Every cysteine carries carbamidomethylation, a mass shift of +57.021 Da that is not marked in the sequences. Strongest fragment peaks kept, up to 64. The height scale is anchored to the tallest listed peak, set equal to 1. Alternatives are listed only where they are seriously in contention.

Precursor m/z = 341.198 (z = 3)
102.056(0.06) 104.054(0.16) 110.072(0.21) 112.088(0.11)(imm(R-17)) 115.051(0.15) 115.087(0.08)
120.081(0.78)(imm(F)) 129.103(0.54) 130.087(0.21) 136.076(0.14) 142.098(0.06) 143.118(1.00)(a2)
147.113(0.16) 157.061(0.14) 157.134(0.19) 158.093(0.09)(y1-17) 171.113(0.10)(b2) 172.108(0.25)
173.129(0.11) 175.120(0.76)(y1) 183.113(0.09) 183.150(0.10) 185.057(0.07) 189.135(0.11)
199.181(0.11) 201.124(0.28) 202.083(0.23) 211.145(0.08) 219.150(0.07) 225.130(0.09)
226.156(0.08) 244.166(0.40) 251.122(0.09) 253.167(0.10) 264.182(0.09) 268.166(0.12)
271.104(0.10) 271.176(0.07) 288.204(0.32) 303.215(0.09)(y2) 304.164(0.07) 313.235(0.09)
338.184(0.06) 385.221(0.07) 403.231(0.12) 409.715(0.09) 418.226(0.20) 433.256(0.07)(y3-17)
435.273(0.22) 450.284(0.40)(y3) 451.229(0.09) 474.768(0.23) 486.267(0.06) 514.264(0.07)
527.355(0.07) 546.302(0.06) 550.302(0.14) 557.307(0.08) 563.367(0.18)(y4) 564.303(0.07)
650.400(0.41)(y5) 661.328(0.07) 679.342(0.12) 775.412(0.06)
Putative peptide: GISNSLFKR
Chance of being right: 0.99
Mods: none
Chemical formula: C45H76N14O13
Theoretical neutral mass: 1020.5716 Da
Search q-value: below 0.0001
Protein's organism: Neurospora crassa
Observed mass: 1020.572 Da
Order not fixed by the main ion series: G1-I2, S3-N4

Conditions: Sampled organism(s): Neurospora crassa. Experimental condition: strain: FGSC 2489; genotype: wild type; medium: Vogel's salts, pre-grown on 2% sucrose; treatment: cellobiose; dose: 0.5%; time: 2 minute. Enzyme used for proteolysis: trypsin. The instrument in this experiment was Q Exactive.